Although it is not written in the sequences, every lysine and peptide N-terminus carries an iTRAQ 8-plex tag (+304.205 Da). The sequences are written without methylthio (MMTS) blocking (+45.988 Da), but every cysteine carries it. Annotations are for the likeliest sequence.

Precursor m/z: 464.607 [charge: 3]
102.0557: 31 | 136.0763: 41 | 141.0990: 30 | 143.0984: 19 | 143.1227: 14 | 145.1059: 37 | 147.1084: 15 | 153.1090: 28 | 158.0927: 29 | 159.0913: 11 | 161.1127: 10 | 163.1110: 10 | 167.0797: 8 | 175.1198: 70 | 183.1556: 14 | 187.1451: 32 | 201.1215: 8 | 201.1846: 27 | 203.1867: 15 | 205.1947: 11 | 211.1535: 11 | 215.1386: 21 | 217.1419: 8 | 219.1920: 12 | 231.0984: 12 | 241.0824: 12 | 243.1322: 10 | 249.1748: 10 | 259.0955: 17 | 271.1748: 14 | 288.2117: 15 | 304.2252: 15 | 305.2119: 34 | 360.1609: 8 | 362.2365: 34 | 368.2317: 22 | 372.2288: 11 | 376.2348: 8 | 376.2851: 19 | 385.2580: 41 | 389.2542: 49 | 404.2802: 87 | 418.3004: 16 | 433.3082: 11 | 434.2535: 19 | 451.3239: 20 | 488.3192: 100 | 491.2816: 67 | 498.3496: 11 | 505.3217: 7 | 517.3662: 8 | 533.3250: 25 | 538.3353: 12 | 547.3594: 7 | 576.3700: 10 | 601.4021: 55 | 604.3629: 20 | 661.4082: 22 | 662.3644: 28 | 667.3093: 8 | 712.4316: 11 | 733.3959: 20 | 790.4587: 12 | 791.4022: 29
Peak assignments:
y_1 +R	175.1198
y_3 +TL	389.2542
y_4 +V	488.3192
y_5 +I	601.4021
b_1 +V	404.2802
b_2 +E	533.3250
b_3 +E	662.3644
b_4 +E	791.4022
y_1-NH3	158.0927
y_2-NH3	271.1748
y_3-NH3	372.2288
y_6-H2O	712.4316
a_1	376.2851
a_2	505.3217
imm. E	102.0557
cleaved tag	305.2119
Ranked matches:
1. VEEEIVTLR, probability 99%
Modifications: only the fixed ones | Formula: C54[13C]7H106N15[15N]O20 | Theoretical neutral mass: 1390.7974 Da | Bond coverage: 7 of 8 | Protein match: Tumor protein D54 (TPD52L2, O43399) | Order not fixed by the main ion series: T7-L8

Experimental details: organism=Homo sapiens. The protease here was trypsin. The peptides were measured on TripleTOF 5600.